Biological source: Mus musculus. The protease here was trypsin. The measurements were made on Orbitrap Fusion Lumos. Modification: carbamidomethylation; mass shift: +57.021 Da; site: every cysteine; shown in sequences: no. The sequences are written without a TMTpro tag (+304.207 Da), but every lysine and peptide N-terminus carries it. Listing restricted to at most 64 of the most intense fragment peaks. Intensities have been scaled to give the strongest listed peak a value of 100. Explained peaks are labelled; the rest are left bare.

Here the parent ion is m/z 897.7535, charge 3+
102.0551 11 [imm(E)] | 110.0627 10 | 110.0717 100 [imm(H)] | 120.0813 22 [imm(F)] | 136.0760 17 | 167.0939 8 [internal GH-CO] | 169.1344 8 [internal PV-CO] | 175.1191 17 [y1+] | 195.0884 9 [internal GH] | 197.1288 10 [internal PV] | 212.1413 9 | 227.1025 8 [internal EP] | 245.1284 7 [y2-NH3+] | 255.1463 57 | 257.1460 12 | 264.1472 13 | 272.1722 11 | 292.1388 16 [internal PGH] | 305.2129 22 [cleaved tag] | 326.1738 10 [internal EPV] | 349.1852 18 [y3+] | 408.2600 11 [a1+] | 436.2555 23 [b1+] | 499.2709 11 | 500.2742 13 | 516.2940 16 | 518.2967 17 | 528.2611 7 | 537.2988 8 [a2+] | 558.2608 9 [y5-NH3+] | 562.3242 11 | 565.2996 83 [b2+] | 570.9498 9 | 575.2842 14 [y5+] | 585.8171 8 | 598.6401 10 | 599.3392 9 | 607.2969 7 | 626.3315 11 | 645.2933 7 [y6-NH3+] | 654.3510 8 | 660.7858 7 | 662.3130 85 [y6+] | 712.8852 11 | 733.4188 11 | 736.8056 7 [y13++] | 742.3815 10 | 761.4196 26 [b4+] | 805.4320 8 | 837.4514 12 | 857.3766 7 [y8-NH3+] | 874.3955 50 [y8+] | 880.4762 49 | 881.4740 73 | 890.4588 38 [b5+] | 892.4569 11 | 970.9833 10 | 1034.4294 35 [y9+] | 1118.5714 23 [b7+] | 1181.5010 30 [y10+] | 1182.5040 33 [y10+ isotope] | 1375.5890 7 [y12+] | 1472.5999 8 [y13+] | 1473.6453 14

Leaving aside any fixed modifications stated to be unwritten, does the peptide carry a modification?
No.

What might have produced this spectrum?
MEPVELDTPGHFCPDSPESSR
Posterior probability: 99%